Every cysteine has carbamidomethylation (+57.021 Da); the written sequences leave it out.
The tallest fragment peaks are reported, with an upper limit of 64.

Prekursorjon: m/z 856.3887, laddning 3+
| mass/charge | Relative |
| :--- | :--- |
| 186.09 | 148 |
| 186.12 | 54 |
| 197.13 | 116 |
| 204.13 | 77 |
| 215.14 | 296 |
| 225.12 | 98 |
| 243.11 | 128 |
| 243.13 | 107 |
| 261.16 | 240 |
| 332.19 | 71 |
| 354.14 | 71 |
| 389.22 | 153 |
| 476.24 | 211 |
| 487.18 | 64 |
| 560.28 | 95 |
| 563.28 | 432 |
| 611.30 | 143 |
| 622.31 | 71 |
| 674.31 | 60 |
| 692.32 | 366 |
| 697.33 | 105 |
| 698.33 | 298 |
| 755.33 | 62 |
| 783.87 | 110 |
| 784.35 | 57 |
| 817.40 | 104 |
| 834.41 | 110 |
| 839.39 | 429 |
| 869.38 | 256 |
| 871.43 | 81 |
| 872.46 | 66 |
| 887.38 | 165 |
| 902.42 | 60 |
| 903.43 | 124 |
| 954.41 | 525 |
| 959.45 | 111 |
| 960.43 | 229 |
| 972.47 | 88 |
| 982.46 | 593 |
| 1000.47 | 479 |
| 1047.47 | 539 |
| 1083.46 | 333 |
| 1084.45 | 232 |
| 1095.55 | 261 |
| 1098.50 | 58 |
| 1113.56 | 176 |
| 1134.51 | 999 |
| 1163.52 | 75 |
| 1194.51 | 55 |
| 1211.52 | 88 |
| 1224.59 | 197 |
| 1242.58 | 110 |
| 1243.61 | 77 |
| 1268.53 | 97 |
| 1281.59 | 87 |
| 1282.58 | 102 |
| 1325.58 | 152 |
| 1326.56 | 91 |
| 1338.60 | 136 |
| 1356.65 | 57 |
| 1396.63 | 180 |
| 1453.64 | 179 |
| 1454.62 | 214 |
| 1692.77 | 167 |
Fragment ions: nothing assigned
Sequence: no peptide assigned

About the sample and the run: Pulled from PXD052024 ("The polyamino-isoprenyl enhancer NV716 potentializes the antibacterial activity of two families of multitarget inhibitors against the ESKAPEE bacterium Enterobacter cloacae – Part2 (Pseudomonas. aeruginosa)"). The sample comes from Pseudomonas aeruginosa BWHPSA046. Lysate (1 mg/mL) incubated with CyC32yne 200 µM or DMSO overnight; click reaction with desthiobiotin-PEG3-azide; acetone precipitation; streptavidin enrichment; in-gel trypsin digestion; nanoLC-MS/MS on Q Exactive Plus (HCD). Sample details: strain: PAO1; material: total cell lysate; extract: streptavidin enrichment of desthiobiotin-clicked proteins. Digest: trypsin. Instrument used: Q Exactive Plus. Note that fragments of known charge are reported as if singly charged.